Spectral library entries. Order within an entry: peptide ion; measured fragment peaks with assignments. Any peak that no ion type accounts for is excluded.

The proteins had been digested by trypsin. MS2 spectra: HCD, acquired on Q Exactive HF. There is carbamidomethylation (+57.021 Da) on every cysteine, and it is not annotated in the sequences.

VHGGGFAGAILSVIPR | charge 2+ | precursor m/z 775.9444
120.08	50	immonium F
157.13	5	AI-CO internal
173.13	8	LS-CO internal
175.12	15	y1
183.11	5	LS-H2O internal
185.13	5	AI internal
195.09	12	HG internal
201.12	13	LS internal
209.14	22	a2
219.11	5	FA internal
237.13	73	b2
242.15	9	GAI internal
255.15	7	y2-NH3
272.17	13	y2
294.15	12	b3
385.26	5	y3
555.27	7	b6
571.36	6	y5
684.45	8	y6
726.41	14	y15²⁺
754.36	5	b9
797.54	6	y7
925.59	24	y9
996.63	20	y10
1143.70	7	y11
1200.71	8	y12
1257.73	22	y13
1314.75	100	y14
How sure: confident, 99%